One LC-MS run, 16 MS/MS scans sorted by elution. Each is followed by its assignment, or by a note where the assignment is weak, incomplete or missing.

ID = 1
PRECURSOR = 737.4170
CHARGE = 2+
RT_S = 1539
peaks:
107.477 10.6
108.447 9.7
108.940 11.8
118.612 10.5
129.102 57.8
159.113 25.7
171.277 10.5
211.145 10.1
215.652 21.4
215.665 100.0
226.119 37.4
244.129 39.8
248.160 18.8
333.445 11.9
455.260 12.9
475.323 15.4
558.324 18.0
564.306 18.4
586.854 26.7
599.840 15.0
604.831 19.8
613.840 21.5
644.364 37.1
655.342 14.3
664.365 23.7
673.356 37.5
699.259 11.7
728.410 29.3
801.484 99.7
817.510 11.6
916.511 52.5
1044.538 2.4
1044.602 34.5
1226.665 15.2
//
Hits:
#1 SVDKKDPTGAKVTK (0.99)
Elemental formula: C63H112N18O22
Monoisotopic mass: 1472.8199 Da
Matched intensity: 69%
Precursor neutral mass: 1472.819 Da
Order taken from the database: S1-V2, P7-A10
Fragment annotation: 129.102 (y1-H2O), 159.113 (a2), 244.129 (int DK), 248.160 (y2), 455.260 (int PTGAK), 475.323 (y4), 558.324 (b5), 564.306 (b11^2+), 586.854 (y11^2+), 604.831 (b12-H2O^2+), 613.840 (b12^2+), 644.364 (y12^2+), 655.342 (b6-H2O), 664.365 (b13^2+), 673.356 (b6), 728.410 (precursor-H2O^2+), 801.484 (y8), 916.511 (y9), 1044.602 (y10), 1226.665 (b12)

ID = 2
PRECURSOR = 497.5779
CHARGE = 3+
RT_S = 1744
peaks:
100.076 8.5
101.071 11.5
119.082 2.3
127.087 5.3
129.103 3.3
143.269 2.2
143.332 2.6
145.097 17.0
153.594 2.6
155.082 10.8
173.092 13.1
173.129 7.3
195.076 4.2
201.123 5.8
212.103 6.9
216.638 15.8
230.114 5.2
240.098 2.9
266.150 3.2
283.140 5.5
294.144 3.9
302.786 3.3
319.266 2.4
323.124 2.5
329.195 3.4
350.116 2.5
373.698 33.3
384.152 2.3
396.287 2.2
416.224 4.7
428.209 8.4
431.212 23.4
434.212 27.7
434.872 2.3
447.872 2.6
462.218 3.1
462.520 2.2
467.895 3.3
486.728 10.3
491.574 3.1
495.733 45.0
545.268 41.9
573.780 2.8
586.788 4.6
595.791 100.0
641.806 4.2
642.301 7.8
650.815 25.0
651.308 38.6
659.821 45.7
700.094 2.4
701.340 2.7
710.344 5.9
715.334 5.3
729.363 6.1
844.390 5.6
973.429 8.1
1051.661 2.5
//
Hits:
#1 ATQTVEDSSRSGPR (0.99)
Elemental formula: C58H99N21O25
Monoisotopic mass: 1489.7121 Da
Matched intensity: 77%
Precursor neutral mass: 1489.712 Da
Order taken from the database: S8-R10, G12-R14
Fragment annotation: 101.071 (immonium Q), 145.097 (a2), 155.082 (b2-H2O), 173.092 (b2), 173.129 (int TV-CO), 201.123 (int TV), 212.103 (int TQ-H2O), 230.114 (int TQ), 283.140 (b3-H2O), 329.195 (y3), 373.698 (y7^2+), 416.224 (y4), 431.212 (y8^2+), 486.728 (y9-H2O^2+), 491.574 (precursor-H2O^3+), 495.733 (y9^2+), 545.268 (y10^2+), 586.788 (y11-H2O^2+), 595.791 (y11^2+), 650.815 (y12-H2O^2+), 651.308 (y12-NH3^2+), 659.821 (y12^2+), 701.340 (y13-H2O^2+), 710.344 (y13^2+), 729.363 (y7-NH3), 844.390 (y8-NH3), 973.429 (y9-NH3)

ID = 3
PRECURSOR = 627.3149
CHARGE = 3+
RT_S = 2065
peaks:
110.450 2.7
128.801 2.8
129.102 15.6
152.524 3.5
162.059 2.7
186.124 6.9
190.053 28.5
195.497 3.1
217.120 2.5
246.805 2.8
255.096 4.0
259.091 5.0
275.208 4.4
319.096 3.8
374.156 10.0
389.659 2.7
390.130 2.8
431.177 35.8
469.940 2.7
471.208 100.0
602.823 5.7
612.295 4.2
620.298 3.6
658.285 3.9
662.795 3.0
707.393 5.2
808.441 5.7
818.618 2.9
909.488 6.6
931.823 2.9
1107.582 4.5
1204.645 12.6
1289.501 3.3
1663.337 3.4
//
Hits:
#1 (ac)-M(ox)EAGKTPPTTTTTTEKK (0.99)
Elemental formula: C78H134N20O31S
Monoisotopic mass: 1878.9245 Da
Matched intensity: 36%
Precursor neutral mass: 1878.923 Da
Order taken from the database: G4-T6, P8-T9, T12-E15
Fragment annotation: 129.102 (y1-H2O), 162.059 (a1), 190.053 (b1), 255.096 (b2-CH4SO), 275.208 (y2), 319.096 (b2), 390.130 (b3), 602.823 (y11^2+), 612.295 (b6-CH4SO), 658.285 (b6-H2O), 707.393 (y6), 808.441 (y7), 909.488 (y8), 1107.582 (y10), 1204.645 (y11)

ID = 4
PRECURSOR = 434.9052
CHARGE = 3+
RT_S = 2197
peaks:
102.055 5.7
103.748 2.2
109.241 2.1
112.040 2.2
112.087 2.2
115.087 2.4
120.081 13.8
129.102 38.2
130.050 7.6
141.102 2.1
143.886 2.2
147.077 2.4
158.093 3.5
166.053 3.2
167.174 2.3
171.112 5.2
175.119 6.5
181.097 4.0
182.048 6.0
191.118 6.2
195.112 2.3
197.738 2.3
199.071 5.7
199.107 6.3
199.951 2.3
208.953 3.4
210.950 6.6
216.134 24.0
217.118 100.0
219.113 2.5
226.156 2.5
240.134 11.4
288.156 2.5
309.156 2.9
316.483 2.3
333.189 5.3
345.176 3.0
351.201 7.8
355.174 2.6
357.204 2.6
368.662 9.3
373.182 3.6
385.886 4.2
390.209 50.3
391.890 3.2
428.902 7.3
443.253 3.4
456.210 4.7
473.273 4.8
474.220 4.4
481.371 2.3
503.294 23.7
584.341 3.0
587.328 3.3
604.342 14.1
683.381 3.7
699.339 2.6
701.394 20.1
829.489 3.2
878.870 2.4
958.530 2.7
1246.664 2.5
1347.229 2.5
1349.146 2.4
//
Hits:
#1 (ac)-SSKEKPTLGGTR (0.99)
Elemental formula: C54H95N17O20
Monoisotopic mass: 1301.6939 Da
Matched intensity: 39%
Precursor neutral mass: 1301.694 Da
Order taken from the database: S2-K3, G10-T11
Fragment annotation: 102.055 (a1), 112.087 (immonium R-NH3), 130.050 (b1), 158.093 (y1-NH3), 175.119 (y1), 199.071 (b2-H2O), 333.189 (y3), 345.176 (b3), 351.201 (y7^2+), 373.182 (y4-NH3), 390.209 (y4), 391.890 (y11^3+), 428.902 (precursor-H2O^3+), 456.210 (b4-H2O), 473.273 (int SKEK), 474.220 (b4), 503.294 (y5), 587.328 (y11^2+), 604.342 (y6), 683.381 (y7-H2O), 701.394 (y7), 829.489 (y8), 958.530 (y9)

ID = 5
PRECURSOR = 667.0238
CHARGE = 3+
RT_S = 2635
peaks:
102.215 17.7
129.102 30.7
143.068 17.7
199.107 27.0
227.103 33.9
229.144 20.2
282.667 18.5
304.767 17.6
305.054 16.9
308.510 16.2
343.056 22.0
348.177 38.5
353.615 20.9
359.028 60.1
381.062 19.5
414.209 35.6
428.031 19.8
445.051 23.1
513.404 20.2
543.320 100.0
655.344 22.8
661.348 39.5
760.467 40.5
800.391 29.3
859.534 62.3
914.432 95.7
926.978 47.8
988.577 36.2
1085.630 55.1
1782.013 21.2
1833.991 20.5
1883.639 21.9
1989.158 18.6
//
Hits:
#1 (ac)-RTNPTTSNPEVSIREKK (0.90)
Elemental formula: C83H143N27O30
Monoisotopic mass: 1998.0494 Da
Matched intensity: 62%
Precursor neutral mass: 1998.050 Da
Order taken from the database: R1-N3, P4-S7, S12-K16
Fragment annotation: 129.102 (y1-H2O), 199.107 (int PT), 227.103 (int PE), 348.177 (b6-H2O^2+), 414.209 (b3), 543.320 (y9^2+), 661.348 (precursor-NH3^3+), 760.467 (y6), 800.391 (b7), 859.534 (y7), 914.432 (b8), 926.978 (b16^2+), 988.577 (y8), 1085.630 (y9)

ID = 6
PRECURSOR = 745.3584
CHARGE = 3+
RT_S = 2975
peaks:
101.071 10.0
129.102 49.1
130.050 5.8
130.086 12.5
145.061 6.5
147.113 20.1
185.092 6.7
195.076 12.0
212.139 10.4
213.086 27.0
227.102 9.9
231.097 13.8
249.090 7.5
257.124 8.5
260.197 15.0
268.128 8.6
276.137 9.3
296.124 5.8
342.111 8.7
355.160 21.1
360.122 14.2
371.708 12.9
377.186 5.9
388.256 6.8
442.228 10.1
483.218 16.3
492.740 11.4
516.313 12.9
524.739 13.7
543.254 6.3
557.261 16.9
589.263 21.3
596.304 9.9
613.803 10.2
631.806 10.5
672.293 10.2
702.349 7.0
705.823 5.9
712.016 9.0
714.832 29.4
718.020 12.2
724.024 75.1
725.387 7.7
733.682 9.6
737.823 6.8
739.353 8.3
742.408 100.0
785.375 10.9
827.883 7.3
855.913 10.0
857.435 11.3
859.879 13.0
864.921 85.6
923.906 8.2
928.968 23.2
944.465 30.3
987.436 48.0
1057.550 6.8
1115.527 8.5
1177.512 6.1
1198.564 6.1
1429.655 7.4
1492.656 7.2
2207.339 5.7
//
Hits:
#1 (ac)-STM(ox)KPSRSDEISDPEQQIK (0.99)
Elemental formula: C91H152N26O37S
Monoisotopic mass: 2233.0532 Da
Matched intensity: 74%
Precursor neutral mass: 2233.053 Da
Order taken from the database: P5-D9, P14-E15
Fragment annotation: 101.071 (immonium Q), 129.102 (y1-H2O), 130.050 (b1), 130.086 (y1-NH3), 147.113 (y1), 185.092 (int PS), 213.086 (b2-H2O), 227.102 (int PE), 231.097 (b2), 249.090 (int TM(ox)), 257.124 (int QQ), 260.197 (y2), 276.137 (int M(ox)K), 355.160 (int PEQ), 360.122 (b3-H2O), 371.708 (y6^2+), 377.186 (int TM(ox)K), 388.256 (y3), 442.228 (b4-CH4SO), 483.218 (int PEQQ), 516.313 (y4), 524.739 (b9^2+), 543.254 (int PSRSD), 589.263 (b10^2+), 596.304 (int PEQQI), 672.293 (int PSRSDE), 724.024 (precursor-CH4SO^3+), 725.387 (y6-NH3), 737.823 (b13-H2O^2+), 739.353 (precursor-H2O^3+), 742.408 (y6), 855.913 (y15-H2O^2+), 857.435 (y7), 859.879 (b15^2+), 864.921 (y15^2+), 923.906 (b16^2+), 928.968 (y16^2+), 944.465 (y8), 1057.550 (y9), 1177.512 (b10), 1492.656 (b13)

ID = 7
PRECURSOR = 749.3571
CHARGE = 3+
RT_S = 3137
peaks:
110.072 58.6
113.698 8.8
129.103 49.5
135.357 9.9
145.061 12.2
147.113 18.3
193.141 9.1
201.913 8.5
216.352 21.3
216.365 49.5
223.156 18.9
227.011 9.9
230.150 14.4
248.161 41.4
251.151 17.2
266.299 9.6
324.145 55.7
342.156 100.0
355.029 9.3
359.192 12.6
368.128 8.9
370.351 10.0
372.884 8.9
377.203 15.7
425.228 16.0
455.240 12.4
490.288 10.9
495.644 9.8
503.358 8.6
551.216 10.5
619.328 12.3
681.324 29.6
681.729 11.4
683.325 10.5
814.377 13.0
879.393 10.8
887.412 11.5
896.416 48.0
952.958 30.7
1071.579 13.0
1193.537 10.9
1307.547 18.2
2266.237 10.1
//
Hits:
#1 GFHIGGNKKDEDEAEEIETK (0.90)
Elemental formula: C95H148N26O37
Monoisotopic mass: 2245.0499 Da
Matched intensity: 68%
Precursor neutral mass: 2245.049 Da
Order taken from the database: G1-F2, G5-N7, D10-E15
Fragment annotation: 110.072 (immonium H), 129.103 (y1-H2O), 147.113 (y1), 223.156 (int HI-CO), 230.150 (y2-H2O), 248.161 (y2), 251.151 (int HI), 324.145 (b3-H2O), 342.156 (b3), 359.192 (y3-H2O), 377.203 (y3), 455.240 (b4), 490.288 (y4), 619.328 (y5), 681.324 (y18^3+), 683.325 (b7), 814.377 (b15^2+), 887.412 (y16-H2O^2+), 896.416 (y16^2+), 952.958 (y17^2+), 1307.547 (y11)

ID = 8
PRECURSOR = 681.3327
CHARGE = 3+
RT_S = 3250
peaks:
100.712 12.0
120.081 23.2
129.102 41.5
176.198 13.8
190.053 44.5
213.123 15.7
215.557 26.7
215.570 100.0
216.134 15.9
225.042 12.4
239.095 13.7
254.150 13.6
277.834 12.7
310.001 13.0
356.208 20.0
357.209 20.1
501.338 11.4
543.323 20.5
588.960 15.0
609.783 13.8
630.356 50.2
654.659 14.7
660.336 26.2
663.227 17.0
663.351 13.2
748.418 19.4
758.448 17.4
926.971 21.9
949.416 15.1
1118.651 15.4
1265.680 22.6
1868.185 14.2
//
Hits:
#1 (ac)-M(ox)DNETKATTFSKSTGLPR (0.90)
Elemental formula: C85H140N24O32S
Monoisotopic mass: 2040.9786 Da
Matched intensity: 28%
Precursor neutral mass: 2040.976 Da
Order taken from the database: D2-K6, A7-S11, T14-R18
Fragment annotation: 120.081 (immonium F), 190.053 (b1), 543.323 (y5), 630.356 (y6), 758.448 (y7), 926.971 (y17^2+), 1265.680 (y12)

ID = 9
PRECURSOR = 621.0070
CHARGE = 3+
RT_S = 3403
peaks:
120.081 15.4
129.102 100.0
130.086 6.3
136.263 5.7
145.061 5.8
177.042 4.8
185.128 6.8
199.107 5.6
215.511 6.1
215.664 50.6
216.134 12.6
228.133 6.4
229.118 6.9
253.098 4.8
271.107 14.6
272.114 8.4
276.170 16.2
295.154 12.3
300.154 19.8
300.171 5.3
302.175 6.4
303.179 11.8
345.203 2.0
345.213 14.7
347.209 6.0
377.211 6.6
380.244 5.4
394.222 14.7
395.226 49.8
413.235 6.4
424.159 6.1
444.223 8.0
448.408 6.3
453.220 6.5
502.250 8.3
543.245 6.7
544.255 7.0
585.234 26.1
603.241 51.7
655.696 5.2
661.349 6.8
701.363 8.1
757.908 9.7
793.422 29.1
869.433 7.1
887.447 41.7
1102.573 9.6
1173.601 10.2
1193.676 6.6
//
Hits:
#1 FKALDLASKPEGTGTPTK (0.90)
Elemental formula: C83H137N21O27
Monoisotopic mass: 1859.9993 Da
Matched intensity: 45%
Precursor neutral mass: 1859.999 Da
Order taken from the database: F1-K2, D5-L6, S8-K9, P10-E11, G12-T15, P16-K18
Fragment annotation: 120.081 (immonium F), 129.102 (y1-H2O), 130.086 (y1-NH3), 276.170 (b2), 300.154 (int ALD), 345.213 (y3), 347.209 (b3), 413.235 (int ALDL), 444.223 (y9^2+), 661.349 (y7), 701.363 (y14^2+), 757.908 (y15^2+), 793.422 (y16^2+), 869.433 (y9-H2O), 887.447 (y9), 1102.573 (y11), 1173.601 (y12)

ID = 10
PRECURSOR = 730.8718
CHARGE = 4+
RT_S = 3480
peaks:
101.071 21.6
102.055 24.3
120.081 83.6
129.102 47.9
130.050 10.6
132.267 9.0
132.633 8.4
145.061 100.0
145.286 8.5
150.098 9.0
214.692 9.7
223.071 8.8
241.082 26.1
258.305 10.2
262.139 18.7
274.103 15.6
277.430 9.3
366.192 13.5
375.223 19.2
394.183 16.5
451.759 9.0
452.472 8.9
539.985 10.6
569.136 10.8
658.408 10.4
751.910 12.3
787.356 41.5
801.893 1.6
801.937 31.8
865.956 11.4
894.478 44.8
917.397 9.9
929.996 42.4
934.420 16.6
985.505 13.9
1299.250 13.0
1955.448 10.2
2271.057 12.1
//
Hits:
#1 (ac)-SETNKNAFQAGQTAGKAEEKSNVLLDK (0.90)
Elemental formula: C123H202N36O46
Monoisotopic mass: 2919.4574 Da
Matched intensity: 60%
Precursor neutral mass: 2919.458 Da
Order taken from the database: E2-A7, G11-Q12, T13-L24, D26-K27
Fragment annotation: 101.071 (immonium Q), 102.055 (a1), 120.081 (immonium F), 129.102 (y1-H2O), 130.050 (b1), 241.082 (b2-H2O), 262.139 (y2), 375.223 (y3), 394.183 (b7^2+), 787.356 (b7), 801.937 (y15^2+), 894.478 (y17^2+), 917.397 (b8-NH3), 929.996 (y18^2+), 934.420 (b8), 985.505 (y19-NH3^2+)

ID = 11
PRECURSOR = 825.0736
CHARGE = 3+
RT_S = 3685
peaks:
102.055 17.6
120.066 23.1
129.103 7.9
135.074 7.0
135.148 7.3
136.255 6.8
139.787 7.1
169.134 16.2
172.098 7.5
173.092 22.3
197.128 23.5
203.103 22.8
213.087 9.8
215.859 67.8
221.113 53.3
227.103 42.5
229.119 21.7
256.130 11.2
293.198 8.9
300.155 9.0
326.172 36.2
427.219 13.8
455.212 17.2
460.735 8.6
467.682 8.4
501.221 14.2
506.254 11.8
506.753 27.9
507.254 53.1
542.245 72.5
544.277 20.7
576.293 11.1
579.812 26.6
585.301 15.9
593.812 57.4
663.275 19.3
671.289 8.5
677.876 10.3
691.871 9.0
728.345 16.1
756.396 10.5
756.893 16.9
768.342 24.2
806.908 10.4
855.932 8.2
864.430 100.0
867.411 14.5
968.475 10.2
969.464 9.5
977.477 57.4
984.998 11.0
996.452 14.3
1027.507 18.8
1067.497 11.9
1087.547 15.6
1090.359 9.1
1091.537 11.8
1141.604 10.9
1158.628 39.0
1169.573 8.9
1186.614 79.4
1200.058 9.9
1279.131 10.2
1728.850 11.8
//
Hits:
#1 GREKNTSSLNVPVETDPEVEATT (0.99)
Elemental formula: C102H169N29O42
Monoisotopic mass: 2472.1980 Da
Matched intensity: 52%
Precursor neutral mass: 2472.199 Da
Order taken from the database: G1-N10, P12-V13, T15-D16, P17-E18, V19-E20
Fragment annotation: 102.055 (y1-H2O), 120.066 (y1), 203.103 (y2-H2O), 221.113 (y2), 300.155 (int VEA), 326.172 (int PVE), 427.219 (int PVET), 455.212 (int PEVE), 542.245 (int PVETD), 544.277 (b10^2+), 593.812 (b11^2+), 691.871 (b13^2+), 728.345 (y7-H2O), 756.396 (b14^2+), 756.893 (b14^2+ isotope), 864.430 (b16^2+), 968.475 (b18-H2O^2+), 977.477 (b18^2+), 1087.547 (b10), 1091.537 (b20^2+), 1158.628 (a11), 1186.614 (b11)

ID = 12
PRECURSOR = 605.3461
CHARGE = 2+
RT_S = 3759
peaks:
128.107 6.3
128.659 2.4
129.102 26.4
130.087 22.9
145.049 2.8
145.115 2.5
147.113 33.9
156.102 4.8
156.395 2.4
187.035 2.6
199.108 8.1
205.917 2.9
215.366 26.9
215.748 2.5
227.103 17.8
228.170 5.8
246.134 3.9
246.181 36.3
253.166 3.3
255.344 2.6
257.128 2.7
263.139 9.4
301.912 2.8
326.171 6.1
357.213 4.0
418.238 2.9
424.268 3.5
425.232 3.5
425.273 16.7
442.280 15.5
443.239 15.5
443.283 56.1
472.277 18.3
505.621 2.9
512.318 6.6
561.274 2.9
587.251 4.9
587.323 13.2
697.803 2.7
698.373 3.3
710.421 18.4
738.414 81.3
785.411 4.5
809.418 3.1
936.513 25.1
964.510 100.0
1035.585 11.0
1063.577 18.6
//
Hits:
#1 (ac)-IIRSPEPEVK (0.95)
Elemental formula: C54H92N14O17
Monoisotopic mass: 1208.6765 Da
Matched intensity: 69%
Precursor neutral mass: 1208.678 Da
Order taken from the database: I2-R3, P5-E6
Fragment annotation: 128.107 (a1), 129.102 (y1-H2O), 130.087 (y1-NH3), 147.113 (y1), 156.102 (b1), 199.108 (int PE-CO), 227.103 (int PE), 228.170 (y2-H2O), 246.181 (y2), 326.171 (int PEV), 357.213 (y3-H2O), 418.238 (b7^2+), 472.277 (y4), 512.318 (b4), 698.373 (y6), 710.421 (a6), 738.414 (b6), 785.411 (y7), 936.513 (a8), 964.510 (b8), 1035.585 (a9), 1063.577 (b9)

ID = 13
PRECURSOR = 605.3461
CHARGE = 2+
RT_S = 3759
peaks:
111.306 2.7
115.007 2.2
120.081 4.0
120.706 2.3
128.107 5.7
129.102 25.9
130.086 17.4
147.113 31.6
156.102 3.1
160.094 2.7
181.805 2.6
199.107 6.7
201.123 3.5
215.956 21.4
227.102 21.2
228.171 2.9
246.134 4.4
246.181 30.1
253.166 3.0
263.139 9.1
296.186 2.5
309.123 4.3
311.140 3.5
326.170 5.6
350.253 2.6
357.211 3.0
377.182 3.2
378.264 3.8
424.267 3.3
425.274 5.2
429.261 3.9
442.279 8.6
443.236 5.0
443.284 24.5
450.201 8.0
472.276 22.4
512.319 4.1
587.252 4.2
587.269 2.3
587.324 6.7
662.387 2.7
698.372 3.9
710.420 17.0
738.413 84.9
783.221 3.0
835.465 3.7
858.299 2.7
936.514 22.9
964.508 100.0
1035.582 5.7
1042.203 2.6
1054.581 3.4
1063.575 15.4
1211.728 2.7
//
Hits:
#1 (ac)-IIRSPEPEVK (0.90)
Elemental formula: C54H92N14O17
Monoisotopic mass: 1208.6765 Da
Matched intensity: 73%
Precursor neutral mass: 1208.678 Da
Order taken from the database: I2-S4, P5-E6
Fragment annotation: 128.107 (a1), 129.102 (y1-H2O), 130.086 (y1-NH3), 147.113 (y1), 156.102 (b1), 199.107 (int PE-CO), 227.102 (int PE), 228.171 (y2-H2O), 246.181 (y2), 296.186 (b5-H2O^2+), 326.170 (int PEV), 357.211 (y3-H2O), 472.276 (y4), 512.319 (b4), 698.372 (y6), 710.420 (a6), 738.413 (b6), 835.465 (b7), 936.514 (a8), 964.508 (b8), 1035.582 (a9), 1054.581 (y9), 1063.575 (b9)

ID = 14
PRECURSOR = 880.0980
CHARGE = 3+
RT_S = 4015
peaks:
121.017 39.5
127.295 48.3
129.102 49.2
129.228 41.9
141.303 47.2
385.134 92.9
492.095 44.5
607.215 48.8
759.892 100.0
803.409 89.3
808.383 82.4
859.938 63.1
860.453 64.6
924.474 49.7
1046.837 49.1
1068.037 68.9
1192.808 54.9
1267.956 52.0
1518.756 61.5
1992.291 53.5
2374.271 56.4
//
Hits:
#1 EADSTSSLEISPALDSVKPM(ox)GSSVSK (0.60)
#2 none of these (0.40)
Precursor neutral mass: 2637.272 Da
Fragment annotation: 129.102 (y1-H2O), 385.134 (b4-H2O), 759.892 (y15^2+), 803.409 (y16^2+), 808.383 (y8), 859.938 (y17^2+), 924.474 (y18^2+), 1068.037 (y21^2+), 1518.756 (y15)

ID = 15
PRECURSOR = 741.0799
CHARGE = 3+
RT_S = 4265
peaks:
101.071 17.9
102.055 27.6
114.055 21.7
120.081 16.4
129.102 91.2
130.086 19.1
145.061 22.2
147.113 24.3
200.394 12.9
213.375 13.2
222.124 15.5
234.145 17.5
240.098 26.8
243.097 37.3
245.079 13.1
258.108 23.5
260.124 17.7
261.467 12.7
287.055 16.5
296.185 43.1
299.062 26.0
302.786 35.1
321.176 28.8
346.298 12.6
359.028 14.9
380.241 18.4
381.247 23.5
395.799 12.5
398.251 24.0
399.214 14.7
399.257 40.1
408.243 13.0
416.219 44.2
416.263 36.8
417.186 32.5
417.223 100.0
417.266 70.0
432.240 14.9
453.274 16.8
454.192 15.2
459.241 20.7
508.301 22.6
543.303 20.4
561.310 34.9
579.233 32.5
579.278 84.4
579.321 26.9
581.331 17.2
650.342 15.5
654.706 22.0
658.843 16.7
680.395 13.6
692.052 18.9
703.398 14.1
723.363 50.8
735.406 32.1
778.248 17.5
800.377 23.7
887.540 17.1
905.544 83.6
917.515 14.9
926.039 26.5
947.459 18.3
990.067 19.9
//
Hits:
#1 (ac)-AEQTEKAFLKQPKVFLSSK (0.99)
Elemental formula: C102H165N25O30
Monoisotopic mass: 2220.2154 Da
Matched intensity: 36%
Precursor neutral mass: 2220.218 Da
Order taken from the database: T4-A7, F8-Q11, P12-K13, F15-L16
Fragment annotation: 101.071 (immonium Q), 102.055 (immonium E), 114.055 (b1), 120.081 (immonium F), 129.102 (y1-H2O), 130.086 (y1-NH3), 147.113 (y1), 234.145 (y2), 243.097 (b2), 321.176 (y3), 453.274 (y8^2+), 454.192 (b4-H2O), 508.301 (y9-H2O^2+), 581.331 (y5), 658.843 (b11^2+), 680.395 (y6), 703.398 (y18^3+), 735.406 (precursor-NH3^3+), 800.377 (b7), 887.540 (y8-H2O), 905.544 (y8), 926.039 (y16^2+), 990.067 (y17^2+)

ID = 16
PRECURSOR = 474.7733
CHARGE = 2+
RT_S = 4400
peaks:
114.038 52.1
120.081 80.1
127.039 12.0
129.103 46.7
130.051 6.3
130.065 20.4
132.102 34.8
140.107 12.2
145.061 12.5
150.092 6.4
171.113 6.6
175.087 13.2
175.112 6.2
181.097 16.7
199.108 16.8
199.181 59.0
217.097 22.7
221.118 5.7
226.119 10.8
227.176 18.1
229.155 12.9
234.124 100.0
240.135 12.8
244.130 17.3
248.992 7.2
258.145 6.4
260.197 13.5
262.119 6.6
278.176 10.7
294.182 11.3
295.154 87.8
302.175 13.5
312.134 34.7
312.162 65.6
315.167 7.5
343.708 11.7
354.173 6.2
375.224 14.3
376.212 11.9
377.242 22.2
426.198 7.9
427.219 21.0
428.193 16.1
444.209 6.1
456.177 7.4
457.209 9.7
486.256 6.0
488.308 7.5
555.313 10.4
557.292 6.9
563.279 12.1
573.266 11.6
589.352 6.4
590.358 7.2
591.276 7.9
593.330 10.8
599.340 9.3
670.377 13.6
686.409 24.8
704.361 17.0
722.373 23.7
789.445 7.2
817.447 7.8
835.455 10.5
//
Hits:
#1 LLEKDAFL (0.90)
Elemental formula: C45H73N9O13
Monoisotopic mass: 947.5328 Da
Matched intensity: 25%
Precursor neutral mass: 947.532 Da
Order taken from the database: K4-D5
Fragment annotation: 120.081 (immonium F), 132.102 (y1), 199.181 (a2), 227.176 (b2), 315.167 (int KDA), 444.209 (int EKDA), 486.256 (int LEKD), 593.330 (y5), 599.340 (b5), 670.377 (b6), 704.361 (y6-H2O), 722.373 (y6), 817.447 (b7), 835.455 (y7)

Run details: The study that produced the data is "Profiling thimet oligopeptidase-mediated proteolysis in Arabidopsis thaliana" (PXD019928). The sample derives from Arabidopsis thaliana. Sample conditions: strain: Col-0; material: leaf (rosette); time: 6 weeks; extract: TCA/acetone extract, SCX peptide enrichment. Proteolysis: trypsin. The data come from Q Exactive HF-X.